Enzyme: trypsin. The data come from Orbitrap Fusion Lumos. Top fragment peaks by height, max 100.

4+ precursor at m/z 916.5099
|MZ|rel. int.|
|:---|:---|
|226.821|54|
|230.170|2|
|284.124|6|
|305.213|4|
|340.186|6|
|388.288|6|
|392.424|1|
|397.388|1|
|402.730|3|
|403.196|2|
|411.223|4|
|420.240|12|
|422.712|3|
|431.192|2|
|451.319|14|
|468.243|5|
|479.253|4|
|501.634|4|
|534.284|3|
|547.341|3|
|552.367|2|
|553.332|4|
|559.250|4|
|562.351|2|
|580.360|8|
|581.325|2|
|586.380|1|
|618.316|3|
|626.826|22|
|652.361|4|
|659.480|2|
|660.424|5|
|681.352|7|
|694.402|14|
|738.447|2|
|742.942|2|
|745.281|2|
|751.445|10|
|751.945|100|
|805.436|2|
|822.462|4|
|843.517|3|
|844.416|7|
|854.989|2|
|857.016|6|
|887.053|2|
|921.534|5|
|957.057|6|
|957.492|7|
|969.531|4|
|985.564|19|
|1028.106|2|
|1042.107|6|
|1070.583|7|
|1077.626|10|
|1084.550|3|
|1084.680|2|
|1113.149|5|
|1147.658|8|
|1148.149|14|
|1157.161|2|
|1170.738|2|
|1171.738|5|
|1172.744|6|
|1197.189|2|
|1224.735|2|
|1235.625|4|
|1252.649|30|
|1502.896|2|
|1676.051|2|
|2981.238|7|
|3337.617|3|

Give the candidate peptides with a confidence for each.
  [+304.2071]-N[+0.9840]NFYLIK[+304.2071]PIEAGLAASVPADFQNEK[+304.2071] (0.95)

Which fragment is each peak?
284.124 int. PAD, 305.213 cleaved tag, 340.186 int. PIE, 402.730 y4-H2O++, 411.223 int. PIEA, 420.240 b1, 431.192 int. PADF, 451.319 y1, 468.243 int. PIEAG, 534.284 b2, 559.250 int. PADFQ, 562.351 y2-H2O, 580.360 y2, 581.325 int. PIEAGL, 618.316 y8-NH3++, 626.826 y8++, 659.480 int. LIK[+304.2071], 681.352 b3, 694.402 y3, 742.942 b7-H2O++, 751.945 b7++, 805.436 y4-NH3, 822.462 y4, 844.416 b4, 857.016 b9++, 921.534 b10++, 957.057 b11++, 957.492 b5, 969.531 y5, 985.564 b12++, 1042.107 b13++, 1070.583 b6, 1077.626 b14++, 1084.550 y6, 1113.149 b15++, 1147.658 b16-H2O++, 1148.149 b16-NH3++, 1197.189 b17-H2O++, 1235.625 y8-NH3, 1252.649 y8, 1502.896 b7

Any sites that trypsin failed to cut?
The peptide contains none.